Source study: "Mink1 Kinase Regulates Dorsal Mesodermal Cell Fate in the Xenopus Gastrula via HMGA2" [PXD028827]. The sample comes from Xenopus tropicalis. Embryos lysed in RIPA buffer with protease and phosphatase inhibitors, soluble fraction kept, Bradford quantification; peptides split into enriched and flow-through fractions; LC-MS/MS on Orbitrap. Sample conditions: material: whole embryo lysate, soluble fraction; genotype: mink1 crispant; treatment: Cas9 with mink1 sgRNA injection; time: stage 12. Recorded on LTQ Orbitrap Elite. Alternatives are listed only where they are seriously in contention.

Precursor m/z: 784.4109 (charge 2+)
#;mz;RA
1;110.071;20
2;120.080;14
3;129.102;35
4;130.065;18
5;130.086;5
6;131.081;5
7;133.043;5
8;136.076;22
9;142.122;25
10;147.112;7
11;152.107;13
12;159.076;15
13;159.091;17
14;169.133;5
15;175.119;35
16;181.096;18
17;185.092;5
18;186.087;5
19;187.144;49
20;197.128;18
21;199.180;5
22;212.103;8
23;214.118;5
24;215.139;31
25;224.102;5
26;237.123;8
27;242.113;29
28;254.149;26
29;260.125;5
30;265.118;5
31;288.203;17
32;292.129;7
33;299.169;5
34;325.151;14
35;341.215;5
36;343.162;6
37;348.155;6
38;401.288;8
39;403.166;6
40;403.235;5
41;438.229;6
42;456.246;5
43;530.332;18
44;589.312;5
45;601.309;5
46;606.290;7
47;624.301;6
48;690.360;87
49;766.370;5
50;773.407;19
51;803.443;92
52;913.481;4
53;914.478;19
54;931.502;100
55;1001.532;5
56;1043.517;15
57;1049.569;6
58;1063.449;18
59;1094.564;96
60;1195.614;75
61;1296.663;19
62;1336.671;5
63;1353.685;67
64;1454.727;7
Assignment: LTGTTYQIC[Carbamidomethyl]ELLR
Certainty: 0.99
Molecular formula: C68H114N18O22S
Theoretical neutral mass: 1566.8076 Da
Precursor mass error: -0.2 ppm
Explained intensity: 71%
Backbone bonds with an ion: 12 of 12
Protein: N-acetylneuraminate lyase (npl, Q5M905)
Location: 148-160
Organism: Xenopus tropicalis
Precursor neutral mass: 1566.807 Da
Order taken from the database: none
Marked peaks:
mz,ion
131.081,internal TG-CO
133.043,imm(C(cam))
136.076,imm(Y)
159.076,internal TG
175.119,y(1)
187.144,a(2)
197.128,b(2)-H2O
215.139,b(2)
237.123,internal TY-CO
242.113,internal TGT-H2O
254.149,b(3)-H2O
260.125,internal TGT
265.118,internal TY
288.203,y(2)
292.129,internal YQ
401.288,y(3)
403.166,internal IC[Carbamidomethyl]E
456.246,b(5)-H2O
530.332,y(4)
690.360,y(5)
803.443,y(6)
914.478,y(7)-NH3
931.502,y(7)
1094.564,y(8)
1195.614,y(9)
1296.663,y(10)
1353.685,y(11)
1454.727,y(12)